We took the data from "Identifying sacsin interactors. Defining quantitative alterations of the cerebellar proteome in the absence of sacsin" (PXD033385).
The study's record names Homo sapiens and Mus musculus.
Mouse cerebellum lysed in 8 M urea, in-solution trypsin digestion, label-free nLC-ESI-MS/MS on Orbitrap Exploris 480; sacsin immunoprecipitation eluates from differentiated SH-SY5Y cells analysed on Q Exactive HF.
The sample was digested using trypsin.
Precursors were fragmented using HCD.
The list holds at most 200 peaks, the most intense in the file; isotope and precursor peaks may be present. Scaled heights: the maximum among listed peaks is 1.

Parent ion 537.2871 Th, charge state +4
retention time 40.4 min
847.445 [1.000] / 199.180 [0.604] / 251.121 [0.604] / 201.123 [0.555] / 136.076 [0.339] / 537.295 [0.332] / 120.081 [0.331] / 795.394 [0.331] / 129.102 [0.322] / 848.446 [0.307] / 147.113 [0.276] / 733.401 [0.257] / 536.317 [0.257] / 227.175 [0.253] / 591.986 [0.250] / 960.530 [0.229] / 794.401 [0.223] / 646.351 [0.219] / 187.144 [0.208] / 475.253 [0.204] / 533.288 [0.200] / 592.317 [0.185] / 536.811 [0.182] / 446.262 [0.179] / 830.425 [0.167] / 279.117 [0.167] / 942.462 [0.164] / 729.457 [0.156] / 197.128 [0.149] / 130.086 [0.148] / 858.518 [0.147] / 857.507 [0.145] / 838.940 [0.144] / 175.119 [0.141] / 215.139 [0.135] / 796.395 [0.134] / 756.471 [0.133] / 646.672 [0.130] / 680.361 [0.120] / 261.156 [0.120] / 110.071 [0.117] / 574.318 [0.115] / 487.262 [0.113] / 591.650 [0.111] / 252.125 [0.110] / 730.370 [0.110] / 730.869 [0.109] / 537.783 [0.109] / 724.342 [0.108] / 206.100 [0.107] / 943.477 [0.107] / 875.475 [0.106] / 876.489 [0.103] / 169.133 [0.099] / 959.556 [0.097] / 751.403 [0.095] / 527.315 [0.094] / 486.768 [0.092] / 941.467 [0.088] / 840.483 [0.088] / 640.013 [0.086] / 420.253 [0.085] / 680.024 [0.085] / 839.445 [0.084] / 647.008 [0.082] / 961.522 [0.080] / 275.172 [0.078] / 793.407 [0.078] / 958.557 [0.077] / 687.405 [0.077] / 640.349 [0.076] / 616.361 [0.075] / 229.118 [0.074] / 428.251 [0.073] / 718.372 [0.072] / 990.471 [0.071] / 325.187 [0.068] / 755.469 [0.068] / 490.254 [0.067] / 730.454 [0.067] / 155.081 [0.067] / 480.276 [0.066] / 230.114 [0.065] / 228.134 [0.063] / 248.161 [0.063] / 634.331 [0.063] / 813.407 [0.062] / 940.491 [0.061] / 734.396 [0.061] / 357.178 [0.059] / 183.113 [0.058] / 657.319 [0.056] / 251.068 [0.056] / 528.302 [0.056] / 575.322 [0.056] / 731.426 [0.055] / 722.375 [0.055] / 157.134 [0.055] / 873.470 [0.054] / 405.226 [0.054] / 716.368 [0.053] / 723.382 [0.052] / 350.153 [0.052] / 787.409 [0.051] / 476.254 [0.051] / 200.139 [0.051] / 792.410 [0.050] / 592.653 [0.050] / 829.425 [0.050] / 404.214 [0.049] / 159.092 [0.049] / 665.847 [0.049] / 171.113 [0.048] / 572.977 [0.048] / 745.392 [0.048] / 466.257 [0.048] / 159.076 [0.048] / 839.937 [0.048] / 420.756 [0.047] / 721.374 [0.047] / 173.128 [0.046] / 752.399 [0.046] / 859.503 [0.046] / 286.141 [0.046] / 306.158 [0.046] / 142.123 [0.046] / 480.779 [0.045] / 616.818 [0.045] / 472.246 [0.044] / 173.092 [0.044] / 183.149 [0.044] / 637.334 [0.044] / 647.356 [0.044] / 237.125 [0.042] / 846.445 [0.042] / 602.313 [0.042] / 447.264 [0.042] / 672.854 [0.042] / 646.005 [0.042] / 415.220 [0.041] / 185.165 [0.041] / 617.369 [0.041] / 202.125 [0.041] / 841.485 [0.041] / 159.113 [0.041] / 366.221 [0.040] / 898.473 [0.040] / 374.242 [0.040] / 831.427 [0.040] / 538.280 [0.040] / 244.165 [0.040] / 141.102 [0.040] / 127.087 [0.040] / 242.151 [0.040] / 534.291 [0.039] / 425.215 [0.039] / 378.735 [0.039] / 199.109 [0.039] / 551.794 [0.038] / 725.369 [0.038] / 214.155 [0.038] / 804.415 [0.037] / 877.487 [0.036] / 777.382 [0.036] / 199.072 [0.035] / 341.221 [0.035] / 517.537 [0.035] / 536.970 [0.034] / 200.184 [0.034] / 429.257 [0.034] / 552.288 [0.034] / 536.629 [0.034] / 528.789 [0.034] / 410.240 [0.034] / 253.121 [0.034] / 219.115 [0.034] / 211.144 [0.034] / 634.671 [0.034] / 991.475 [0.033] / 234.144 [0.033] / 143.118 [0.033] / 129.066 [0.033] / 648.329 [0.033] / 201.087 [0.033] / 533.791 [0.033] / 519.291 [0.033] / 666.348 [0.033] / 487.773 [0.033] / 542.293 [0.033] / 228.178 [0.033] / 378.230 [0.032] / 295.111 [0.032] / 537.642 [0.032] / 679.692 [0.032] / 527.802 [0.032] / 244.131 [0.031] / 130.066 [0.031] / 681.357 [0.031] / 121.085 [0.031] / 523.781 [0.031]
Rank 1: DIGAIPRVHAENGELVAEGAK 99%
Modified residues: none
Elemental formula: C92H152N28O31
Cleavages seen: 13 of 20
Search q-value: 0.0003
Protein match: Dihydropyrimidinase-related protein 5 (Dpysl5, Q9EQF6)
Location: 183-203
Labelled peaks: {"110.071": "imm H", "129.102": "y1-H2O", "130.086": "y1-NH3", "147.113": "y1", "200.139": "y2-H2O", "201.123": "a2", "202.125": "a2+i", "229.118": "b2", "275.172": "y3", "286.141": "b3", "357.178": "b4", "404.214": "y4", "475.253": "y5", "476.254": "y5+i", "480.276": "b9²⁺", "480.779": "b9²⁺+i", "574.318": "y6", "575.322": "y6+i", "637.334": "b12²⁺", "640.013": "y19³⁺", "640.349": "y19³⁺+i", "665.847": "b13²⁺", "666.348": "b13²⁺+i", "687.405": "y7", "721.374": "b14-H2O²⁺", "730.370": "b14²⁺", "730.869": "b14²⁺+i", "830.425": "y16-NH3²⁺", "838.940": "y16²⁺", "839.445": "y16²⁺+i", "873.470": "y9"}
Likely co-fragmented peptide: ILNSIQVMR (2+), giving y1 175.119, b2 227.175, y2 306.158, b3 341.221, y3 405.226, b4 428.251, y4 533.288, y6 733.401, y7 847.445, y8 960.530